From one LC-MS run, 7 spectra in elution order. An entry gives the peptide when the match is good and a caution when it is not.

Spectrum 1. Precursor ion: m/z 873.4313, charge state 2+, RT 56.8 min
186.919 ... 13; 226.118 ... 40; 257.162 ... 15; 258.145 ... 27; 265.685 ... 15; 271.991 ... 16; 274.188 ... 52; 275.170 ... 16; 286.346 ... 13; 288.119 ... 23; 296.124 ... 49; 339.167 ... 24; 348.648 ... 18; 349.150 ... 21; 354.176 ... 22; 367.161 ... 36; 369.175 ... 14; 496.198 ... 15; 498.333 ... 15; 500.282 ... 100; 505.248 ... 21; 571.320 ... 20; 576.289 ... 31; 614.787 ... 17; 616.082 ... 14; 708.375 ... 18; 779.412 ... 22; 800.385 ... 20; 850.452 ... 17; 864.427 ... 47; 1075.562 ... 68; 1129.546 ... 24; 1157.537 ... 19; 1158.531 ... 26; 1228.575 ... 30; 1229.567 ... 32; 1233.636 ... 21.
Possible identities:
  QPSAESAPQAAHAPQQK [very strong, 99%]
Chemical formula: C73H116N24O26
Monoisotopic mass: 1744.8493 Da
Bonds covered: 10 of 16
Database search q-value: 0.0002
Observed mass: 1744.848 Da
Residues whose order the peaks leave open: Q1-P2, S3-E5, S6-A7, P8-Q9, P14-Q15
Ion assignments:
186.919 ... 13 (?); 226.118 ... 40 (b2); 257.162 ... 15 (y2-H2O); 258.145 ... 27 (y2-NH3); 265.685 ... 15 (?); 271.991 ... 16 (?); 274.188 ... 52 (?); 275.170 ... 16 (y2); 286.346 ... 13 (?); 288.119 ... 23 (SAE internal); 296.124 ... 49 (b3-NH3); 339.167 ... 24 (?); 348.648 ... 18 (?); 349.150 ... 21 (?); 354.176 ... 22 (PQQ internal); 367.161 ... 36 (b4-NH3); 369.175 ... 14 (?); 496.198 ... 15 (b5-NH3); 498.333 ... 15 (?); 500.282 ... 100 (y4); 505.248 ... 21 (PQAAH internal); 571.320 ... 20 (y5); 576.289 ... 31 (PQAAHA internal); 614.787 ... 17 (b13-H2O++); 616.082 ... 14 (?); 708.375 ... 18 (y6); 779.412 ... 22 (y7); 800.385 ... 20 (b16++); 850.452 ... 17 (y8); 864.427 ... 47 (precursor-H2O++); 1075.562 ... 68 (y10); 1129.546 ... 24 (?); 1157.537 ... 19 (b12-H2O); 1158.531 ... 26 (b12-H2O isotope); 1228.575 ... 30 (b13-H2O); 1229.567 ... 32 (b13-NH3); 1233.636 ... 21 (y12).

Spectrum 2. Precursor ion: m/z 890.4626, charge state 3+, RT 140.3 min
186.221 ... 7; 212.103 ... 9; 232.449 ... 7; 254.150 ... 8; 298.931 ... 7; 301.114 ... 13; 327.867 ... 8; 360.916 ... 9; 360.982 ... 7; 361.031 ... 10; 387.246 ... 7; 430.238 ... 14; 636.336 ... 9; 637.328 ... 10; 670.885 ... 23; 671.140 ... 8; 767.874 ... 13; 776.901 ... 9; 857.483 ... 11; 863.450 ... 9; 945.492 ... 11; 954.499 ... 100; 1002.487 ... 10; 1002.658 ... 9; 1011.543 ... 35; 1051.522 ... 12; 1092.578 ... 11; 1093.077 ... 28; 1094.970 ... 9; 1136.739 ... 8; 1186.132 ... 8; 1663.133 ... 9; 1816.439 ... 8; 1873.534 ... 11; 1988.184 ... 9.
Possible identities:
  ALNGEYLPSGPGGDLVRDGASVLPTGR via the M+1 peak [weak, 60%]
Observed mass: 2668.366 Da (M+1 peak)
Ion assignments:
186.221 ... 7 (?); 212.103 ... 9 (GPG internal); 232.449 ... 7 (?); 254.150 ... 8 (?); 298.931 ... 7 (?); 301.114 ... 13 (NGE internal); 327.867 ... 8 (?); 360.916 ... 9 (?); 360.982 ... 7 (?); 361.031 ... 10 (?); 387.246 ... 7 (?); 430.238 ... 14 (y4); 636.336 ... 9 (?); 637.328 ... 10 (?); 670.885 ... 23 (y13++); 671.140 ... 8 (?); 767.874 ... 13 (?); 776.901 ... 9 (y16-NH3++); 857.483 ... 11 (y9); 863.450 ... 9 (?); 945.492 ... 11 (y20-H2O++); 954.499 ... 100 (y20++); 1002.487 ... 10 (b10); 1002.658 ... 9 (?); 1011.543 ... 35 (?); 1051.522 ... 12 (?); 1092.578 ... 11 (y22++); 1093.077 ... 28 (y22++ isotope); 1094.970 ... 9 (?); 1136.739 ... 8 (?); 1186.132 ... 8 (?); 1663.133 ... 9 (?); 1816.439 ... 8 (?); 1873.534 ... 11 (?); 1988.184 ... 9 (?).

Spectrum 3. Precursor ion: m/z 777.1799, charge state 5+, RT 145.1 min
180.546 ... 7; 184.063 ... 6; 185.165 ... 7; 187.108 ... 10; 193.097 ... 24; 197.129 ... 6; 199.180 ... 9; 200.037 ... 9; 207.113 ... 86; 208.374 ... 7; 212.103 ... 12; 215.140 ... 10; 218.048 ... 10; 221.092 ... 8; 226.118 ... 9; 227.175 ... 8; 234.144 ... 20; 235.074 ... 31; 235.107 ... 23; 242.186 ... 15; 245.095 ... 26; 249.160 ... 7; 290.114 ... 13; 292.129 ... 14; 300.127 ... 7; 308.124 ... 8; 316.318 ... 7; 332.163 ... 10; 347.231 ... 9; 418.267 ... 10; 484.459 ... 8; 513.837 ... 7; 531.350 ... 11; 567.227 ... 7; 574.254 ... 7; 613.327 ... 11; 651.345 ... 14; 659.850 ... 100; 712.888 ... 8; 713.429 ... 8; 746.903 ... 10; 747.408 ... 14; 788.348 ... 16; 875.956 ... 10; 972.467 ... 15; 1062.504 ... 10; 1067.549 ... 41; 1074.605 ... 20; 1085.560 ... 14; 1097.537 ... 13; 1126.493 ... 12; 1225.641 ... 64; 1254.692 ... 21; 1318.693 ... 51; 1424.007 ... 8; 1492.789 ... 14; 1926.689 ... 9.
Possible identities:
  SFGYSVIENM[+15.9949]VGHGIGSELHEEPAVPNYGRPHTGVK via the M+1 peak [weak, 55%]
Observed mass: 3880.863 Da (M+1 peak)
Ion assignments:
180.546 ... 7 (?); 184.063 ... 6 (?); 185.165 ... 7 (?); 187.108 ... 10 (?); 193.097 ... 24 (?); 197.129 ... 6 (?); 199.180 ... 9 (?); 200.037 ... 9 (?); 207.113 ... 86 (a2); 208.374 ... 7 (?); 212.103 ... 12 (?); 215.140 ... 10 (?); 218.048 ... 10 (?); 221.092 ... 8 (?); 226.118 ... 9 (?); 227.175 ... 8 (?); 234.144 ... 20 (?); 235.074 ... 31 (?); 235.107 ... 23 (b2); 242.186 ... 15 (?); 245.095 ... 26 (?); 249.160 ... 7 (?); 290.114 ... 13 (GYS-H2O internal); 292.129 ... 14 (b3); 300.127 ... 7 (?); 308.124 ... 8 (GYS internal); 316.318 ... 7 (?); 332.163 ... 10 (?); 347.231 ... 9 (?); 418.267 ... 10 (?); 484.459 ... 8 (?); 513.837 ... 7 (?); 531.350 ... 11 (?); 567.227 ... 7 (?); 574.254 ... 7 (?); 613.327 ... 11 (y11++); 651.345 ... 14 (?); 659.850 ... 100 (?); 712.888 ... 8 (?); 713.429 ... 8 (?); 746.903 ... 10 (y14++); 747.408 ... 14 (y14++ isotope); 788.348 ... 16 (?); 875.956 ... 10 (?); 972.467 ... 15 (?); 1062.504 ... 10 (?); 1067.549 ... 41 (?); 1074.605 ... 20 (?); 1085.560 ... 14 (?); 1097.537 ... 13 (?); 1126.493 ... 12 (b10-H2O); 1225.641 ... 64 (y11); 1254.692 ... 21 (?); 1318.693 ... 51 (?); 1424.007 ... 8 (?); 1492.789 ... 14 (y14); 1926.689 ... 9 (?).

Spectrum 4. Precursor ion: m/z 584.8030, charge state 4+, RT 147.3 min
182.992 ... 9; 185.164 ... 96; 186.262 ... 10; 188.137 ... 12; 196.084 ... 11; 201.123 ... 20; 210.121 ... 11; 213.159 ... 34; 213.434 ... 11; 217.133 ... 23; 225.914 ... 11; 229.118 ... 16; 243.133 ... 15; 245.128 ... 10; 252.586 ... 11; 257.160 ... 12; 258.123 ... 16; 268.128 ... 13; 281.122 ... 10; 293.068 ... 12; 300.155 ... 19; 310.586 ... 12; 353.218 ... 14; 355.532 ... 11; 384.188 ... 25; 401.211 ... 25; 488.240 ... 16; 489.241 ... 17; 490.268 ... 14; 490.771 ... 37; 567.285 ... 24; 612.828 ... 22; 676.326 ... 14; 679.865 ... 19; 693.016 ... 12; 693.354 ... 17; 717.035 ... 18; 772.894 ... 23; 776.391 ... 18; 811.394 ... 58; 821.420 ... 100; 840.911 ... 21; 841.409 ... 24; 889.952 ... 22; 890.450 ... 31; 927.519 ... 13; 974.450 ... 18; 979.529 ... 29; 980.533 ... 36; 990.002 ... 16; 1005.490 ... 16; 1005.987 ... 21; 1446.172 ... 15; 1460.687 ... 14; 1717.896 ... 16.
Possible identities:
  WAVAQHPGEIRDILMQGEGAR via the M+2 peak [strong, 85%]
Chemical formula: C101H160N32O30S
Monoisotopic mass: 2333.1699 Da
Bonds covered: 7 of 20
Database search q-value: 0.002
Observed mass: 2335.183 Da (M+2 peak)
Residues whose order the peaks leave open: W1-A2, V3-Q5, G8-E9, I10-M15, G17-R21
Ion assignments:
182.992 ... 9 (?); 185.164 ... 96 (?); 186.262 ... 10 (?); 188.137 ... 12 (?); 196.084 ... 11 (?); 201.123 ... 20 (?); 210.121 ... 11 (?); 213.159 ... 34 (?); 213.434 ... 11 (?); 217.133 ... 23 (?); 225.914 ... 11 (?); 229.118 ... 16 (?); 243.133 ... 15 (?); 245.128 ... 10 (y5++); 252.586 ... 11 (?); 257.160 ... 12 (?); 258.123 ... 16 (b2); 268.128 ... 13 (?); 281.122 ... 10 (?); 293.068 ... 12 (?); 300.155 ... 19 (GEI internal); 310.586 ... 12 (?); 353.218 ... 14 (?); 355.532 ... 11 (?); 384.188 ... 25 (?); 401.211 ... 25 (?); 488.240 ... 16 (?); 489.241 ... 17 (y5); 490.268 ... 14 (?); 490.771 ... 37 (?); 567.285 ... 24 (?); 612.828 ... 22 (?); 676.326 ... 14 (b6-NH3); 679.865 ... 19 (y12++); 693.016 ... 12 (y19+++); 693.354 ... 17 (b6); 717.035 ... 18 (?); 772.894 ... 23 (y14++); 776.391 ... 18 (?); 811.394 ... 58 (?); 821.420 ... 100 (y15++); 840.911 ... 21 (?); 841.409 ... 24 (?); 889.952 ... 22 (y16++); 890.450 ... 31 (y16++ isotope); 927.519 ... 13 (?); 974.450 ... 18 (?); 979.529 ... 29 (?); 980.533 ... 36 (?); 990.002 ... 16 (?); 1005.490 ... 16 (?); 1005.987 ... 21 (?); 1446.172 ... 15 (?); 1460.687 ... 14 (?); 1717.896 ... 16 (b15).

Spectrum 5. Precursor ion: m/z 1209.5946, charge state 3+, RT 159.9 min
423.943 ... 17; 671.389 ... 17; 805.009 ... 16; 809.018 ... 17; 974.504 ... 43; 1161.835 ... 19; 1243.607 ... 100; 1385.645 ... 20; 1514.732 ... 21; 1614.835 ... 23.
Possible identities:
  VM[+15.9949]KDSTDVAEYLLTEHYVATVPGDAFGAPENLR via the M+2 peak [weak, 60%]
Observed mass: 3625.762 Da (M+2 peak)
Ion assignments:
423.943 ... 17 (?); 671.389 ... 17 (?); 805.009 ... 16 (?); 809.018 ... 17 (?); 974.504 ... 43 (y9); 1161.835 ... 19 (?); 1243.607 ... 100 (y12); 1385.645 ... 20 (?); 1514.732 ... 21 (y15); 1614.835 ... 23 (?).

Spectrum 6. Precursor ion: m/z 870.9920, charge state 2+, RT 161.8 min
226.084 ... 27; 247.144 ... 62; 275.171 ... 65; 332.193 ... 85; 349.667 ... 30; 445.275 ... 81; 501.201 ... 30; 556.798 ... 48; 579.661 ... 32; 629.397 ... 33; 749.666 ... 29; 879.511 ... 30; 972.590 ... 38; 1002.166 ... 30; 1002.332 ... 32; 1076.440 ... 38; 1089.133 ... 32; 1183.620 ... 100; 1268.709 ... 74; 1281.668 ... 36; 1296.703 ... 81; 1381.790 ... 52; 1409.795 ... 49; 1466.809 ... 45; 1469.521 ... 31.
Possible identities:
  ALNDAQRPFVAILGGAK [strong, 90%]
Chemical formula: C78H129N23O22
Monoisotopic mass: 1739.9683 Da
Bonds covered: 6 of 16
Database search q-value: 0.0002
Observed mass: 1739.969 Da
Residues whose order the peaks leave open: A1-R7, P8-V10, G15-K17
Ion assignments:
226.084 ... 27 (?); 247.144 ... 62 (FV internal); 275.171 ... 65 (y3); 332.193 ... 85 (y4); 349.667 ... 30 (?); 445.275 ... 81 (y5); 501.201 ... 30 (?); 556.798 ... 48 (b10++); 579.661 ... 32 (?); 629.397 ... 33 (y7); 749.666 ... 29 (?); 879.511 ... 30 (?); 972.590 ... 38 (y10); 1002.166 ... 30 (?); 1002.332 ... 32 (?); 1076.440 ... 38 (?); 1089.133 ... 32 (?); 1183.620 ... 100 (b11); 1268.709 ... 74 (a12); 1281.668 ... 36 (?); 1296.703 ... 81 (b12); 1381.790 ... 52 (a13); 1409.795 ... 49 (b13); 1466.809 ... 45 (b14); 1469.521 ... 31 (?).

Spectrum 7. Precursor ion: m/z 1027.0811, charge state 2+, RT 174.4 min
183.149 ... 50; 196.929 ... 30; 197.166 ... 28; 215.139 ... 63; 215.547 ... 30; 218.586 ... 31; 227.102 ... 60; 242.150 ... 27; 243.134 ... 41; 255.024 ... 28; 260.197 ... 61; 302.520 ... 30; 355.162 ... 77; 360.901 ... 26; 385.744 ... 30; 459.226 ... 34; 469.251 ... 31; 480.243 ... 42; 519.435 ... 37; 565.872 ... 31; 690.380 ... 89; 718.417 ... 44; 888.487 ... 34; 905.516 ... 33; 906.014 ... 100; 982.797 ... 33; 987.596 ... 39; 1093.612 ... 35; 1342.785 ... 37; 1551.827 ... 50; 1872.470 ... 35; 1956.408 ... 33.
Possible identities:
  IEPEQLNQLLRPVFDLK via the M+1 peak [strong, 85%]
Chemical formula: C94H154N24O27
Monoisotopic mass: 2051.1415 Da
Bonds covered: 5 of 16
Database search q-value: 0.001
Observed mass: 2052.148 Da (M+1 peak)
Residues whose order the peaks leave open: I1-E2, P3-L6, N7-L9, L10-R11, P12-D15, L16-K17
Ion assignments:
183.149 ... 50 (?); 196.929 ... 30 (?); 197.166 ... 28 (?); 215.139 ... 63 (a2); 215.547 ... 30 (?); 218.586 ... 31 (?); 227.102 ... 60 (?); 242.150 ... 27 (?); 243.134 ... 41 (b2); 255.024 ... 28 (?); 260.197 ... 61 (y2); 302.520 ... 30 (?); 355.162 ... 77 (PEQ internal); 360.901 ... 26 (?); 385.744 ... 30 (?); 459.226 ... 34 (PVFD internal); 469.251 ... 31 (?); 480.243 ... 42 (?); 519.435 ... 37 (?); 565.872 ... 31 (?); 690.380 ... 89 (?); 718.417 ... 44 (y6); 888.487 ... 34 (?); 905.516 ... 33 (y15++); 906.014 ... 100 (y15++ isotope); 982.797 ... 33 (?); 987.596 ... 39 (y8); 1093.612 ... 35 (?); 1342.785 ... 37 (y11); 1551.827 ... 50 (?); 1872.470 ... 35 (?); 1956.408 ... 33 (?).

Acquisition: In terms of species, the sample is from Chlorobaculum tepidum TLS. Experimental condition: material: whole cell lysate; time: 40 hours post incubation. The protease here was trypsin. Fragmentation was done with HCD.